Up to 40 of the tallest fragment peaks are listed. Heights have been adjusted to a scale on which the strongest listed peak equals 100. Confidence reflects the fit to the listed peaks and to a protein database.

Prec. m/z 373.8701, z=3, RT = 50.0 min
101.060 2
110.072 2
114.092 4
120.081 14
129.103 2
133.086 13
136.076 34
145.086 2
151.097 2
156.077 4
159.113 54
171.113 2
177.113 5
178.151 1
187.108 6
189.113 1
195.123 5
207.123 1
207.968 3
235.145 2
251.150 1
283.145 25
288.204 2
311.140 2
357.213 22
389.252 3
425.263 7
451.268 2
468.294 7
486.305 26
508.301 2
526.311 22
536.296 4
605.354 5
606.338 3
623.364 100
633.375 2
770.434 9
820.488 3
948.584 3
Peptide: SVYFPTLRH 99%
Modifications: none; Elemental formula: C53H78N14O13; Theoretical neutral mass: 1118.5873 Da; Explained intensity: 72%; Bonds covered: 6 of 8; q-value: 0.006
Fragment matches:
156.077 → y1
425.263 → y3
526.311 → y4
623.364 → y5
770.434 → y6
187.108 → b2
508.301 → y4-H2O
605.354 → y5-H2O
606.338 → y5-NH3
159.113 → a2
283.145 → int. YF-CO
311.140 → int. YF
468.294 → int. PTLR
110.072 → imm H
120.081 → imm F
136.076 → imm Y

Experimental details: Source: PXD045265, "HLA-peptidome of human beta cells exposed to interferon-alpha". Sample from Homo sapiens. Recorded for this sample: strain: ECN90 beta-cell line; material: pancreatic beta cells; treatment: interferon-alpha; fraction: even HPLC fractions pool. Take into account that no protease digestion was applied to these peptides. Data acquired on Q Exactive HF.